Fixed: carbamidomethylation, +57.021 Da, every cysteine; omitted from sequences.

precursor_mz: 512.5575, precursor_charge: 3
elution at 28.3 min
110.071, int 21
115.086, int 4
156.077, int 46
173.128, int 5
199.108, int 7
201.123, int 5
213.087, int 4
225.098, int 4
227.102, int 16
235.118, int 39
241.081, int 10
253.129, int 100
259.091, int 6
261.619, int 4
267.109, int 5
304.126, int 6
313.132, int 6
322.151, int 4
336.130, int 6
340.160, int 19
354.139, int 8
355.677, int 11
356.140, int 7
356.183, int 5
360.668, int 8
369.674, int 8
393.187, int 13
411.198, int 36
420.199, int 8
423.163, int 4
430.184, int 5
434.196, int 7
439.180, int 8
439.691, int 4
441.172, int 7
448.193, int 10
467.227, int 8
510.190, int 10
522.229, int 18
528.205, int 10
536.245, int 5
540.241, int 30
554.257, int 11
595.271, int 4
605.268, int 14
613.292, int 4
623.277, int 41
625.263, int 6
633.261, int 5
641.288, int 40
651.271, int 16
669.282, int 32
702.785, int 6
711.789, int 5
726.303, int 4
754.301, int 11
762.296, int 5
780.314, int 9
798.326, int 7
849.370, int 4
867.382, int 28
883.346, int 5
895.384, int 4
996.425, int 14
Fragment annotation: 156.077 y1 +H; 253.129 y2 +P; 340.160 y3 +S; 411.198 y4 +A; 540.241 y5 +E; 669.282 y6 +E; 798.326 y7 +E; 895.384 y8 +P; 448.193 y8 2+; 711.789 y13 2+; 201.123 b2 +LS; 467.227 b4 +EH; 554.257 b5 +S; 641.288 b6 +S; 369.674 b7 2+ +P; 867.382 b8 +E; 434.196 b8 2+; 996.425 b9 +E; 235.118 y2-H2O; 322.151 y3-H2O; 393.187 y4-H2O; 522.229 y5-H2O; 261.619 y5-H2O 2+; 651.271 y6-H2O; 780.314 y7-H2O; 702.785 y13-H2O 2+; 536.245 b5-H2O; 623.277 b6-H2O; 360.668 b7-H2O 2+; 849.370 b8-H2O; 633.261 b12-H2O 2+; 173.128 a2; 613.292 a6; 199.108 int PE-CO; 225.098 int HS; 227.102 int PE; 241.081 int EE-H2O; 259.091 int EE; 267.109 int EH; 336.130 int SEH-H2O; 354.139 int SEH; 441.172 int SEHS; 110.071 immonium H
Top candidate: LSEHSSPEEEASPH
Conf.: 99%
PTMs: none; Elemental formula: C63H94N18O27; Calculated mass: 1534.6536 Da; Mass error: -1.9 ppm; Share of listed intensity explained: 83%; Bonds covered: 12 of 13; Protein: Protein phosphatase 1 regulatory subunit 1B (PPP1R1B, Q9UD71); Residues: 41-54; Order not shown by the fragments: E3-H4

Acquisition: The sample derives from Homo sapiens. Fragmentation used: HCD.